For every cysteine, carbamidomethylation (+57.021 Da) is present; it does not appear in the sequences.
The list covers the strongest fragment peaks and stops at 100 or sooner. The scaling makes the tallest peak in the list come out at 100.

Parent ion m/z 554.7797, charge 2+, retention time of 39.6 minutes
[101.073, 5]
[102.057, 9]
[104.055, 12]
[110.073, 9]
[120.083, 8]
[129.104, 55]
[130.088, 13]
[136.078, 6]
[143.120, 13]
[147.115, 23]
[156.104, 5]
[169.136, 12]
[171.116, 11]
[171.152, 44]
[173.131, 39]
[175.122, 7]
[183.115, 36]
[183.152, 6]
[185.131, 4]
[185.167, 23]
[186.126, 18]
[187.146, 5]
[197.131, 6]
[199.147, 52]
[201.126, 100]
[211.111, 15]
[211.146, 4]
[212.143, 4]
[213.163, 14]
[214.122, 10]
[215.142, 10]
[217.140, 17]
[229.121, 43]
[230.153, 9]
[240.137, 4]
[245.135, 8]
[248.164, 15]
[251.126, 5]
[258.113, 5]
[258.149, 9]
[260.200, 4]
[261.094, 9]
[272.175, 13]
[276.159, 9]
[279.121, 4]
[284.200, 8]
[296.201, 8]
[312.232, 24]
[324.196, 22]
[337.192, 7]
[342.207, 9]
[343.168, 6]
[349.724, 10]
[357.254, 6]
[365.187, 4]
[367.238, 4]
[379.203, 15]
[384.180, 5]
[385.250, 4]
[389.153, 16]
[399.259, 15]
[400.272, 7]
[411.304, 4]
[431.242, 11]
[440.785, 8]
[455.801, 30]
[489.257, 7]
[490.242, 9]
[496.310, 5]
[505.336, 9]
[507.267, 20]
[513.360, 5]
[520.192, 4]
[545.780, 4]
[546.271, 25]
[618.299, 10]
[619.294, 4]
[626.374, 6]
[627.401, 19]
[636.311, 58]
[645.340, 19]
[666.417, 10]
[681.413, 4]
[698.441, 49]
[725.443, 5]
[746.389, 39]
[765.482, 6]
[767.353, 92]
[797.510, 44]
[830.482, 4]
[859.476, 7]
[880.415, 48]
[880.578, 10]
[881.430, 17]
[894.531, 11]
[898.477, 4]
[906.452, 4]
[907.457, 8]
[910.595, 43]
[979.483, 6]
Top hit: EVIMEQMTK
Reliability: 99%
Molecular formula: C46H81N11O16S2
Share of listed intensity explained: 38%
Bond coverage: 7 of 8
Protein: Cupin domain-containing protein (RAK27_04110, A0AAW9JML8)
Position in protein: 15-23
Precursor neutral mass: 1107.545 Da
Residues the ladder does not order: E1-V2
Annotation:
y1: 147.115
y2: 248.164
y3: 379.203
y4: 507.267
y5: 636.311
y6: 767.353
y6(2+): 384.180
b2: 229.121
b3: 342.207
y1-H2O: 129.104
y1-NH3: 130.088
y2-H2O: 230.153
y4-H2O: 489.257
y4-NH3: 490.242
y5-H2O: 618.299
b2-H2O: 211.111
b3-H2O: 324.196
a1: 102.057
a2: 201.126
parent-H2O(2+): 545.780
parent-NH3(2+): 546.271
internal MEQ: 389.153
internal MEQM: 520.192
Imm-Q: 101.073
Imm-M: 104.055
Another precursor seems to contribute: VVIVANLKPR (2+, m/z 554.87): y1 175.122, b2 199.147, y2 272.175, b3 312.232, y3 400.272, b4 411.304, y4 513.360, y5 627.401, y6 698.441, y7 797.510, y8 910.595

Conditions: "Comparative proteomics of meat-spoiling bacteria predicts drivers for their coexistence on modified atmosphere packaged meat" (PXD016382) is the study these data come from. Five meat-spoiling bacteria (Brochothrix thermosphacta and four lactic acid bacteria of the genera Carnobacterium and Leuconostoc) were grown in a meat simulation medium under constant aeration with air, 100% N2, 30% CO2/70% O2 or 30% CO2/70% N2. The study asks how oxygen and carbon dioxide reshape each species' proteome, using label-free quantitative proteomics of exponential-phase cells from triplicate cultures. Recorded for this sample: material: bacterial cells; medium: meat simulation medium; time: exponential growth phase. Digestion: trypsin. The instrument in this experiment was Q Exactive HF-X; ions were fragmented by HCD.